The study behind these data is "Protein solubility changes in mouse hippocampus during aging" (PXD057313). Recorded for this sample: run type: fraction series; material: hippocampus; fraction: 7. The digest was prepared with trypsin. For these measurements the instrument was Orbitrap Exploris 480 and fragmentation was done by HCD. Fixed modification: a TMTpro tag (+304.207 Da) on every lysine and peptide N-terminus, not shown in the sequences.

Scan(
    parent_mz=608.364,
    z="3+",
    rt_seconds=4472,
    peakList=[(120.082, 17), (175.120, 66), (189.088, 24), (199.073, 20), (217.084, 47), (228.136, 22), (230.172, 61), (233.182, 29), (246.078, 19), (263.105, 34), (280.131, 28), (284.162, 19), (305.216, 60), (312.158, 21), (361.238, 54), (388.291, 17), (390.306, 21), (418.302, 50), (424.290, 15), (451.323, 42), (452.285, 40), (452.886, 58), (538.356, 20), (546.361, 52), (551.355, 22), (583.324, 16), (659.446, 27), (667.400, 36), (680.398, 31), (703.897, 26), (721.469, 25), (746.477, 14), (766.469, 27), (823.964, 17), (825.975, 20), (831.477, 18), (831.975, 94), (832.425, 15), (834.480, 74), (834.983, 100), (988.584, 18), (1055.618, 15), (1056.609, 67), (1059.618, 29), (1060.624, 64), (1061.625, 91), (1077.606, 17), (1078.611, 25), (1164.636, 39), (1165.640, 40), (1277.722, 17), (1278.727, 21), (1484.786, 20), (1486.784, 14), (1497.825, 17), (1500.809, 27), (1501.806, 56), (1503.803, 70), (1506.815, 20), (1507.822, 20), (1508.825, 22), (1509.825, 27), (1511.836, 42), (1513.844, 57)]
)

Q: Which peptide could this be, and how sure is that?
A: LQLSGPSDNKR [99%]

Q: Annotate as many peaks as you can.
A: 175.12: y1, 721.47: y3, 361.24: y3²⁺, 1077.61: y7, 1164.64: y8, 1277.72: y9, 418.30: b1, 546.36: b2, 659.45: b3, 746.48: b4, 390.31: a1, 305.22: intact tag, 1165.64: y8 iso1, 1278.73: y9 iso1

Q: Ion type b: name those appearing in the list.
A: b1, b2, b3 and b4.